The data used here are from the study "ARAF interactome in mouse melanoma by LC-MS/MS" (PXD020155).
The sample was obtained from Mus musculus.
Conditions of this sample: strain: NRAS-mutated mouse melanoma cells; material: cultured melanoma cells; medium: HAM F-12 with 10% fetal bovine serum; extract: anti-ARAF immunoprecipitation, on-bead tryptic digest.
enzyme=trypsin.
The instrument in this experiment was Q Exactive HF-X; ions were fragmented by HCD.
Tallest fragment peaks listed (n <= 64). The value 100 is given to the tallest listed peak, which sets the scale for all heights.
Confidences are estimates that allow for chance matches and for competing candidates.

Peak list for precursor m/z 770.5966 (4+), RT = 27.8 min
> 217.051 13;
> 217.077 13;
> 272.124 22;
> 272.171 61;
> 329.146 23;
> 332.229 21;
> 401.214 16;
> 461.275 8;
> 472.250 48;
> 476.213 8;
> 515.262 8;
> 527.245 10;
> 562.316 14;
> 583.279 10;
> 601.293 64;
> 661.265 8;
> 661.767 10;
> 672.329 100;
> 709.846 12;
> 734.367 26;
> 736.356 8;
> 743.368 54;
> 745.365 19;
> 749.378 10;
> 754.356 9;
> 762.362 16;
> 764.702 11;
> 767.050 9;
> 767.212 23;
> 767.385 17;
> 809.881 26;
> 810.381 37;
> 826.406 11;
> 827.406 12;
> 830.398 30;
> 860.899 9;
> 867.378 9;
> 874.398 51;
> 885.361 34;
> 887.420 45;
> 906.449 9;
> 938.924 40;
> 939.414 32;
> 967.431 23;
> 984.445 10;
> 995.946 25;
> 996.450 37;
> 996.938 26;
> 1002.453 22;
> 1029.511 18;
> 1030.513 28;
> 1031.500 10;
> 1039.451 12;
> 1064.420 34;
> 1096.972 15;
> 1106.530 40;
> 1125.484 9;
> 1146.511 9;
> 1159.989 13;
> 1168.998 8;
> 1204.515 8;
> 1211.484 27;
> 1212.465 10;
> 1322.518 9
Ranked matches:
1) AEAVGEQARGHPSAGAEEEGGSDGSAAEAEPR: confident, 99%
Monoisotopic mass: 3078.3511 Da
Intensity explained: 63%
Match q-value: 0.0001
Source protein: Eukaryotic translation initiation factor 3 subunit B (Eif3b, Q8JZQ9)
Organism: Mus musculus
Residues whose order the peaks leave open: A1-A3, V4-H11, P12-G15, P31-R32
Peak labels:
mz,ion
672.329,y(6)
601.293,y(5)
272.171,y(2)
743.368,y(7)
874.398,b(18)++
472.250,y(4)
887.420,y(9)
938.924,b(19)++
1106.530,b(11)
996.450,b(21)++ M+1
810.381,b(17)++ M+1
830.398,y(8)
809.881,b(17)++
995.946,b(21)++
967.431,b(20)++
329.146,EQA internal
1002.453,y(10)
272.124,b(3)
745.365,b(16)++
401.214,y(3)
1096.972,b(23)++
1159.989,b(25)-H2O++
1039.451,b(22)++
709.846,b(15)++
984.445,y(10)-H2O
1146.511,y(12)
1125.484,b(24)++
736.356,b(16)-H2O++
1168.998,b(25)++
1204.515,b(26)++